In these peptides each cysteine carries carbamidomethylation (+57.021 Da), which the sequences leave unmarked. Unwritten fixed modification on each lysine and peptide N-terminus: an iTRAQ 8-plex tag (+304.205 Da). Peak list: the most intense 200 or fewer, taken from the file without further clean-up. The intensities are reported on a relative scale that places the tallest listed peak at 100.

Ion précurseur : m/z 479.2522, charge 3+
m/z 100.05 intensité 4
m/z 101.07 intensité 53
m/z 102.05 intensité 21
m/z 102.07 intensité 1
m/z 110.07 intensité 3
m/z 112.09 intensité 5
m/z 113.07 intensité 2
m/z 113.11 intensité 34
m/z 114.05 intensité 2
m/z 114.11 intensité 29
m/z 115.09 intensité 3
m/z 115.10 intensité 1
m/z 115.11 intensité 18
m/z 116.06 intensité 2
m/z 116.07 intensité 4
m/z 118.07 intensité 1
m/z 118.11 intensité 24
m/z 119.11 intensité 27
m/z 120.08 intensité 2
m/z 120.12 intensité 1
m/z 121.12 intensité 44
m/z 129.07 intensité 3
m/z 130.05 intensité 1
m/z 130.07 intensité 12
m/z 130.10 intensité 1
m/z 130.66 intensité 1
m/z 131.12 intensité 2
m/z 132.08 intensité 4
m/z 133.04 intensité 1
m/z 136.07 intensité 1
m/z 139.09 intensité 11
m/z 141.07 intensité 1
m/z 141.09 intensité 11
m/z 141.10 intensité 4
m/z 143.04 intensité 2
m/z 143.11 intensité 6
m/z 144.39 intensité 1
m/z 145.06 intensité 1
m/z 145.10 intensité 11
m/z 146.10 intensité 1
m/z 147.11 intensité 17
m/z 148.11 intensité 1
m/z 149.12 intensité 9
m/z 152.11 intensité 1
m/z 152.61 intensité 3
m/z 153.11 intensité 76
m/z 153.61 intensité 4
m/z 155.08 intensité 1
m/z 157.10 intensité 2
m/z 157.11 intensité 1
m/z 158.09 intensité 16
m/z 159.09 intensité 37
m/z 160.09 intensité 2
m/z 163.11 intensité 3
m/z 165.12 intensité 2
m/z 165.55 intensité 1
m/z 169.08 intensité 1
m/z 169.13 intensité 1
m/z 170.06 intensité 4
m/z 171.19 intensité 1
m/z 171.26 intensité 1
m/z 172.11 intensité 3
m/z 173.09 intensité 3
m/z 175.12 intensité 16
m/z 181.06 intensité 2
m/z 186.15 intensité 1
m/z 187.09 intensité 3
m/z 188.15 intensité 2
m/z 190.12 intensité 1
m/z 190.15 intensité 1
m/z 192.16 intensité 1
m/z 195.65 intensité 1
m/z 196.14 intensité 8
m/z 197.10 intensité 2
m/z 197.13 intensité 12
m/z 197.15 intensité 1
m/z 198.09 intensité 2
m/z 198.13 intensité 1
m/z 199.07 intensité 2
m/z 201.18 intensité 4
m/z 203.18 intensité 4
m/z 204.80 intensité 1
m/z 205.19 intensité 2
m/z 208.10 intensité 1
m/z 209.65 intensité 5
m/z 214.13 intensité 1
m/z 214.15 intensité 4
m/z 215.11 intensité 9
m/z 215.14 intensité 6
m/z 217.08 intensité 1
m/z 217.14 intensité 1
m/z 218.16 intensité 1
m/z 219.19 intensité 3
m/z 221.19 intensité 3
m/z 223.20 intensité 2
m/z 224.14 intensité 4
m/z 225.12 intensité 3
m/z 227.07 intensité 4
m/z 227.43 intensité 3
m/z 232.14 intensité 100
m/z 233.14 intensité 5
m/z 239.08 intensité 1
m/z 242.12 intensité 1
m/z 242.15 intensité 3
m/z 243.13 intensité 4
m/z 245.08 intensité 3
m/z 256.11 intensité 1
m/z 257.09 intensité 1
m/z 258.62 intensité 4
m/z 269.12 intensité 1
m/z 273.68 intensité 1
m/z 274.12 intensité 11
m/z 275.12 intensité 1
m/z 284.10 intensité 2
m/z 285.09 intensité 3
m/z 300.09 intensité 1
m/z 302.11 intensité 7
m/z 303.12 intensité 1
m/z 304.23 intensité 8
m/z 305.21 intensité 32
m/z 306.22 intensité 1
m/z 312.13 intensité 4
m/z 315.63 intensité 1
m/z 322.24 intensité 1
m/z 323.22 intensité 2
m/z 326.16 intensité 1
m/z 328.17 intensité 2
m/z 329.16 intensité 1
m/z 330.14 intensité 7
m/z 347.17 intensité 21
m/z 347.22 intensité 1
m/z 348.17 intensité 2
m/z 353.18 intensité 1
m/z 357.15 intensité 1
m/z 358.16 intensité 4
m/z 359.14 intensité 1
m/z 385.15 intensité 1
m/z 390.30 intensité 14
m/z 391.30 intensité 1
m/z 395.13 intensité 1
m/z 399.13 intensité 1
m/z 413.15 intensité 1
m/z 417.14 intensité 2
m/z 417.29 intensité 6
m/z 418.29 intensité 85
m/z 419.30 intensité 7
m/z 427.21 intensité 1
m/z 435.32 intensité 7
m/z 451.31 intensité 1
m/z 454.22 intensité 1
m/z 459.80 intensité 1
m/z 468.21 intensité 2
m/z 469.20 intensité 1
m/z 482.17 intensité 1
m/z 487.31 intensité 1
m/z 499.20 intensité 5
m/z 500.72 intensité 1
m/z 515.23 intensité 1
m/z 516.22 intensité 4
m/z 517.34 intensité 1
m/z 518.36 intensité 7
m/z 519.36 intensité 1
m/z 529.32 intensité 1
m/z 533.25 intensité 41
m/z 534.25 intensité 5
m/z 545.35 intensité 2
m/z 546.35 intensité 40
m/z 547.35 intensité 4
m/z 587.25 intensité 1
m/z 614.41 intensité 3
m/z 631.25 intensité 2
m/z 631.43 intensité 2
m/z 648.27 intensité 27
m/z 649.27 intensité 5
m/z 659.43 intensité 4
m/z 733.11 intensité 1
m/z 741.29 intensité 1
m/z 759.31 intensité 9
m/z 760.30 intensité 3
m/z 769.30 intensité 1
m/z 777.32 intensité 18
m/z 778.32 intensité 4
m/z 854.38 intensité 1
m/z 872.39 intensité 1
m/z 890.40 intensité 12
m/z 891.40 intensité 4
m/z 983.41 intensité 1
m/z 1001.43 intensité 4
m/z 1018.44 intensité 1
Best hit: IQLEDWN[+0.9840]GR (99%)
Monoisotopic mass: 1434.7410 Da | Matched intensity: 67% | Bonds covered: 8 of 8 | Residues whose order the peaks leave open: none
Peaks accounted for: 101.07 -> immonium Q | 102.05 -> immonium E | 102.07 -> immonium Q isotope | 112.09 -> immonium R-NH3 | 113.11 -> tag reporter | 114.11 -> tag reporter | 115.11 -> tag reporter | 118.11 -> tag reporter | 119.11 -> tag reporter | 120.12 -> tag reporter | 121.12 -> tag reporter | 157.11 -> y1-H2O | 158.09 -> y1-NH3 | 159.09 -> immonium W | 160.09 -> immonium W isotope | 175.12 -> y1 | 214.13 -> y2-H2O | 214.15 -> int. QL-CO | 215.11 -> y2-NH3 | 215.14 -> int. LE-CO | 217.08 -> int. ED-CO | 225.12 -> int. LE-H2O | 227.07 -> int. ED-H2O | 232.14 -> y2 | 233.14 -> y2 isotope | 242.15 -> int. QL | 243.13 -> int. LE | 245.08 -> int. ED | 258.62 -> y4-NH3++ | 274.12 -> int. DW-CO | 275.12 -> int. DW-CO isotope | 302.11 -> int. DW | 303.12 -> int. DW isotope | 315.63 -> y5-H2O++ | 329.16 -> y3-H2O | 330.14 -> y3-NH3 | 347.17 -> y3 | 348.17 -> y3 isotope | 358.16 -> int. LED | 359.14 -> int. WN[+0.9840]G | 390.30 -> a1 | 391.30 -> a1 isotope | 417.14 -> int. DWN[+0.9840] | 418.29 -> b1 | 419.30 -> b1 isotope | 515.23 -> y4-H2O | 516.22 -> y4-NH3 | 518.36 -> a2 | 519.36 -> a2 isotope | 529.32 -> b2-NH3 | 533.25 -> y4 | 534.25 -> y4 isotope | 546.35 -> b2 | 547.35 -> b2 isotope | 631.25 -> y5-NH3 | 648.27 -> y5 | 649.27 -> y5 isotope | 659.43 -> b3 | 759.31 -> y6-H2O | 760.30 -> y6-H2O isotope | 777.32 -> y6 | 778.32 -> y6 isotope | 872.39 -> y7-H2O | 890.40 -> y7 | 891.40 -> y7 isotope | 1001.43 -> y8-NH3

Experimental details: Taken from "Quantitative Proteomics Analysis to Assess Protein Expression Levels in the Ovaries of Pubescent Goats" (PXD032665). Species of origin: Capra hircus. Recorded for this sample: strain: Anhui white goat; material: ovary; itraq mix: prepubertal and pubertal ovaries. Proteolytic enzyme: trypsin. Which instrument? Q Exactive HF.